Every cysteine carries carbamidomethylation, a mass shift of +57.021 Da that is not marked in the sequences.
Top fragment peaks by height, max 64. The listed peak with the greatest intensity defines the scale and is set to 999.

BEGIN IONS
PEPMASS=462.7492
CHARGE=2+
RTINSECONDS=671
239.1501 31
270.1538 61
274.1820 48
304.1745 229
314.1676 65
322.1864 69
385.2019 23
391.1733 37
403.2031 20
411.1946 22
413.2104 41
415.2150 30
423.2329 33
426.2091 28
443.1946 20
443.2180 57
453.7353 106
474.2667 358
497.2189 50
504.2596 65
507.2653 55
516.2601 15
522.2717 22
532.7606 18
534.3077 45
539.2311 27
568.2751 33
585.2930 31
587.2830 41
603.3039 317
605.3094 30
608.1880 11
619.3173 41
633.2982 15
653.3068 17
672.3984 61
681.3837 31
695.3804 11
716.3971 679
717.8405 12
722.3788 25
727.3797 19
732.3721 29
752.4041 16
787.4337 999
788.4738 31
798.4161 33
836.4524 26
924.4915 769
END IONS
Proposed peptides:
  HALEAEVR (secure, 99%)
Modified residues: none
Calculated monoisotopic mass: 923.4825 Da
Mass error: +1.5 ppm
Matched intensity: 77%
Bond coverage: 6 of 7
Order not fixed by the main ion series: V7-R8
What each peak is: 274.18 -> y2; 304.17 -> b3-H2O; 322.19 -> b3; 453.74 -> parent-H2O²⁺; 474.27 -> y4; 504.26 -> b5-H2O; 522.27 -> b5; 585.29 -> y5-H2O; 603.30 -> y5; 633.30 -> b6-H2O; 716.40 -> y6; 732.37 -> b7-H2O; 787.43 -> y7; 924.49 -> parent

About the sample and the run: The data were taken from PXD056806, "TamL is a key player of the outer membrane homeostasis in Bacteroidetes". The sample is from Flavobacterium johnsoniae. Sample details: medium: CYE medium. Proteins were cut into peptides with trypsin. Spectra were acquired on timsTOF Pro.